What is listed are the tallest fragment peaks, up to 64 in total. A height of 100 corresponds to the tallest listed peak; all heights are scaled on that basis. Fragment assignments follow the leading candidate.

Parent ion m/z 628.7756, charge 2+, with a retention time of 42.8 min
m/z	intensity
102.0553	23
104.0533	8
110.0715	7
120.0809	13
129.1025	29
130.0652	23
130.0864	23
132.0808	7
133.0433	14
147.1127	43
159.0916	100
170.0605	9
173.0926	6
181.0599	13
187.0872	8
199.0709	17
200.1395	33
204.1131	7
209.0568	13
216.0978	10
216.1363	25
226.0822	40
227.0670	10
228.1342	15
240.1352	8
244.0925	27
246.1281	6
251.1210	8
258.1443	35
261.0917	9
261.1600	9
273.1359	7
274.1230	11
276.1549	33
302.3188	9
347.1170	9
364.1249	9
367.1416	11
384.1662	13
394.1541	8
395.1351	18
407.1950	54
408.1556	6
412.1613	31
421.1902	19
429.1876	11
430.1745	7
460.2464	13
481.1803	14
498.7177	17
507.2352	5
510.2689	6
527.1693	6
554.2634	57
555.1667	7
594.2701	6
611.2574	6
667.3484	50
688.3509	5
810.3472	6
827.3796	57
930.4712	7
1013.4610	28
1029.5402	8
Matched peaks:
102.06: a1
104.05: imm. M
120.08: imm. F
129.10: y1-18
130.09: y1-17
133.04: imm. C(cam)
147.11: y1
159.09: imm. W
216.10: a2
226.08: b2-18
227.07: b2-17
244.09: b2
246.13: int C(+57.02)L-28
258.14: y2-18
261.09: int ME
261.16: int LF
274.12: int C(+57.02)L
276.15: y2
347.12: int WC(+57.02)
407.20: y3
408.16: int FME
412.16: b3-18
421.19: int C(+57.02)LF
430.17: b3
498.72: y7-17(2+)
507.24: y7(2+)
554.26: y4
667.35: y5
810.35: y6-17
827.38: y6
1013.46: y7
Shortlist:
* ENWC(+57.02)LFMEK: high, 99%
Modifications: carbamidomethylation on C4 | Formula: C56H81N13O16S2 | Calculated monoisotopic mass: 1255.5366 Da | Matched intensity: 69% | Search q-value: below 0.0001 | Measured neutral mass: 1255.537 Da | Stretches of unproven order: E1-N2

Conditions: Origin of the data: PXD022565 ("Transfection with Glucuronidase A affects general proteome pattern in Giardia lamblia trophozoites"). The specimen is from Giardia duodenalis assemblage B. Digestion: trypsin. Data were collected with HCD fragmentation on Q Exactive HF.